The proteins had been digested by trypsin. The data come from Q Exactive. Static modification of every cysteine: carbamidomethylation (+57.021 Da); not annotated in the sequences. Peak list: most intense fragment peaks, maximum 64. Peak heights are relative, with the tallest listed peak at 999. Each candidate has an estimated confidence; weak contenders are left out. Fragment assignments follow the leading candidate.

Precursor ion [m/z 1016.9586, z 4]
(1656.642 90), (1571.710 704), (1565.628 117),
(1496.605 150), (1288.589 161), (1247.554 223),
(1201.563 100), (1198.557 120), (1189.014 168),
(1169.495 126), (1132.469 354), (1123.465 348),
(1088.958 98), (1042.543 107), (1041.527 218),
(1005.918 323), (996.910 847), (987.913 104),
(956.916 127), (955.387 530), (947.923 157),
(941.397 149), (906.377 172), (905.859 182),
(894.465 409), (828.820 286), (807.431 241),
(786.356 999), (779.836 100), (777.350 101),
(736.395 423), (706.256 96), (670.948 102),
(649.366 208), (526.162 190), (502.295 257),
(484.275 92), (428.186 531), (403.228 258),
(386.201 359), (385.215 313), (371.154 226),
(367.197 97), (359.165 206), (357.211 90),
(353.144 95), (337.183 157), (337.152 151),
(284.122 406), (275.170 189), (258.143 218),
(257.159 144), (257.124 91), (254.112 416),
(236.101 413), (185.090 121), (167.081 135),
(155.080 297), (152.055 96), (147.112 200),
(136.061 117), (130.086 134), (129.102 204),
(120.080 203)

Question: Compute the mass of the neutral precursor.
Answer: From (m/z − 1.00728) × 4 we get 4063.805 Da.

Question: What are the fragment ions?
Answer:
* 120.080 = F immonium
* 129.102 = y1-H2O
* 130.086 = y1-NH3
* 147.112 = y1
* 155.080 = PG internal
* 167.081 = PS-H2O internal
* 185.090 = PS internal
* 257.124 = QQ internal
* 257.159 = y2-H2O
* 258.143 = y2-NH3
* 275.170 = y2
* 284.122 = PGE internal
* 359.165 = b3
* 371.154 = PGES internal
* 385.215 = y3-H2O
* 386.201 = y3-NH3
* 403.228 = y3
* 428.186 = b4-H3PO4
* 484.275 = PSSIV internal
* 502.295 = y4
* 526.162 = b4
* 649.366 = y5
* 670.948 = b19+++
* 706.256 = b6-H2O
* 736.395 = y6
* 777.350 = y14-H2O++
* 779.836 = b15-H3PO4++
* 786.356 = y14++
* 807.431 = y7
* 828.820 = b15++
* 894.465 = y8
* 905.859 = b17++
* 955.387 = b18++
* 996.910 = b19-H2O++
* 1005.918 = b19++
* 1041.527 = y9
* 1088.958 = b21-H2O++
* 1132.469 = b22-H2O++
* 1189.014 = b23-H2O++
* 1198.557 = b24-H3PO4++
* 1201.563 = y10
* 1247.554 = b24++
* 1288.589 = y11
* 1496.605 = b14
* 1571.710 = y14
* 1656.642 = b15

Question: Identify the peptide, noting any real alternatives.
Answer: SRDS(ph)PTGSSGSFHLCPGVTPSSIVPGESCFSASFVQQK, probability 98%